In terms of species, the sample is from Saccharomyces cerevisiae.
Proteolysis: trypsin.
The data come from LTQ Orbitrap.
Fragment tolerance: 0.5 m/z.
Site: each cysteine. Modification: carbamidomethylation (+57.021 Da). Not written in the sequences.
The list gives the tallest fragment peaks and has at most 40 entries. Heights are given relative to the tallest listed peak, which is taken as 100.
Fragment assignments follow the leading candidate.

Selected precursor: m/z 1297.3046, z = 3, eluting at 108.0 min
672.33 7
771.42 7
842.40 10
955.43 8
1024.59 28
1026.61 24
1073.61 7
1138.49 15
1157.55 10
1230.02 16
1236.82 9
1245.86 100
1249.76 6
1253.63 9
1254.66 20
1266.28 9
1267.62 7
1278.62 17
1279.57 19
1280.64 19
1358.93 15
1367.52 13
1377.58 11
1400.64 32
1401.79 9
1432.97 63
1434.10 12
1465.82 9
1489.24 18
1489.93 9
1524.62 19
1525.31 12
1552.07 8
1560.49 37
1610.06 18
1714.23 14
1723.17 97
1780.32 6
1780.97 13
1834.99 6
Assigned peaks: y9 = 1024.59, y10 +N = 1138.49, y13 +AQQ = 1465.82, y16 +LQQ = 1834.99, y22++ = 1245.86, y25++ +MQD = 1432.97, y25+++ = 955.43, y26++ +I = 1489.24, y27++ +A = 1524.62, y28++ +A = 1560.49, y31++ +PEV = 1723.17, y32++ +D = 1780.32, y33+++ +K = 1230.02, b7 = 771.42, b8 +A = 842.40, b10 +AI = 1026.61, b11 +M = 1157.55, b13 +QD = 1400.64, y12-NH3 = 1377.58, y22-H2O++ = 1236.82, b12-H2O = 1267.62, y24++ or b25-H2O++ = 1367.52, y29++ or b30++ = 1610.06, b13 isotope = 1401.79
Putative peptide: AMKDPEVAAIMQDPVMQSILQQAQQNPAALQEHMK, probable
Elemental formula: C165H273N47O53S4 | Precursor error: -1.9 ppm | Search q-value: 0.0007 | Source protein: Heat shock protein STI1 (STI1, P15705) | Protein's organism: Saccharomyces cerevisiae | Neutral mass: 3888.892 Da